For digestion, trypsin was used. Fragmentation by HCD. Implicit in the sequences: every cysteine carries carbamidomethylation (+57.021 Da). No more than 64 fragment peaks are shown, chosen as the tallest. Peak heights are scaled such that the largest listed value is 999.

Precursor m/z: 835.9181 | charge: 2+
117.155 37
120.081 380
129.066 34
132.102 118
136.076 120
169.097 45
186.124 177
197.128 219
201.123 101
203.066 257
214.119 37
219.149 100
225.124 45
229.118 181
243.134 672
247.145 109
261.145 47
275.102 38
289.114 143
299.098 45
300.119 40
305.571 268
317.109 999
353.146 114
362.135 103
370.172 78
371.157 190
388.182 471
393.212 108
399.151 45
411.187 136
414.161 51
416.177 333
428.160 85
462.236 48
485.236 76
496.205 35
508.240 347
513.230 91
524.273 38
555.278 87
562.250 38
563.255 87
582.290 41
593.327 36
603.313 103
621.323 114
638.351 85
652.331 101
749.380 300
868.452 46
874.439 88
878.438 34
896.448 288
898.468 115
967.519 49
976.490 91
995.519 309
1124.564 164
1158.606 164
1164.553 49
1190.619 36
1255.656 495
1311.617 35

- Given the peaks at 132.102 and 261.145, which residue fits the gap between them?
  With a residue mass of 129.043, glutamate (E) matches the gap of 129.043.

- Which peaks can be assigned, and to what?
  y1 = 132.102; y2 = 261.145; y10 = 1158.606; y11 = 1255.656; b2 = 203.066; b3 = 317.109; b4 = 416.177; b5 = 513.230; b11 = 1164.553; b12 = 1311.617; y2-H2O = 243.134; b3-H2O = 299.098; b4-NH3 = 399.151; b5-NH3 = 496.205; a3 = 289.114; a4 = 388.182; a5 = 485.236; int. NV-CO = 186.124; int. VP = 197.128; int. DL-CO = 201.123; int. NV = 214.119; int. FV-CO = 219.149; int. DL = 229.118; int. FV = 247.145; int. PPPT = 393.212; int. PPTD = 411.187; int. PPPTD = 508.240; int. PPTDL = 524.273; int. PTDLQ = 555.278; int. PPPTDL = 621.323; int. PPTDLQ = 652.331; F immonium = 120.081

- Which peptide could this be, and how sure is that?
  SDNVPPPTDLQFVEL
ID confidence: 99%

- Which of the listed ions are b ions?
  b2, b3, b4, b5, b11 and b12.

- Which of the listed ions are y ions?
  y1, y2, y10 and y11.

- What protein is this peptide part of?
  Fibronectin (Fn1, P11276), residues 903 to 917.